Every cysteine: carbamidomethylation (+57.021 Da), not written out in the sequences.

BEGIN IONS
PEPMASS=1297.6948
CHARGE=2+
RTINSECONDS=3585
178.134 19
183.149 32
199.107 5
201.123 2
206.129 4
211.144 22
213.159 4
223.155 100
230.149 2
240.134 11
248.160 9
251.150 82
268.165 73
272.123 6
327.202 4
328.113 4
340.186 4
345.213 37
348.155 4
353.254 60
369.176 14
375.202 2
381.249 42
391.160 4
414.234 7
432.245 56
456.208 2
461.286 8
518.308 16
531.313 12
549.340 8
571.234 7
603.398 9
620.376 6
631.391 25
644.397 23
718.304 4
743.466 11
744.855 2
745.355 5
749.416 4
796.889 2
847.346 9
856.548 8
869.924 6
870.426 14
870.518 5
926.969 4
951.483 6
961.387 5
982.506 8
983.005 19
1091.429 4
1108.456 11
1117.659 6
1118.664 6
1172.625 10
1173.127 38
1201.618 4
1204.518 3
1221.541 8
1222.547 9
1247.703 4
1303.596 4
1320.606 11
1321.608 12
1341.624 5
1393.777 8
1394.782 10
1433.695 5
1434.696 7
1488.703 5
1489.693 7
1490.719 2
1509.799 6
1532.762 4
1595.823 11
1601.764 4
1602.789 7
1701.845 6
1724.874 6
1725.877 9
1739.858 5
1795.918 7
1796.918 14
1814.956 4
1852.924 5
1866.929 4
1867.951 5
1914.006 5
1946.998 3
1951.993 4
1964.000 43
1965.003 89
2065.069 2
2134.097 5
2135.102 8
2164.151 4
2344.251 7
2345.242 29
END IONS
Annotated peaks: no assignments
Peptide: unassigned
Observed mass: 2593.375 Da

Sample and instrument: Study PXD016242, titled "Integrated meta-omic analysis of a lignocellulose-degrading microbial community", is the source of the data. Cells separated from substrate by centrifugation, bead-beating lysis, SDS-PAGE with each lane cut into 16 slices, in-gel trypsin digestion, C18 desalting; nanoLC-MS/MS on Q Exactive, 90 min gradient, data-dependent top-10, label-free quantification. Experimental condition: organism: SEM1b microbial consortium (Ruminiclostridium thermocellum, Coprothermobacter proteolyticus, Methanothermobacter thermautotrophicus and others); material: cells from culture; medium: spruce cellulose medium; time: 13 h. Enzyme: trypsin. Precursors were fragmented using HCD; instrument: Q Exactive.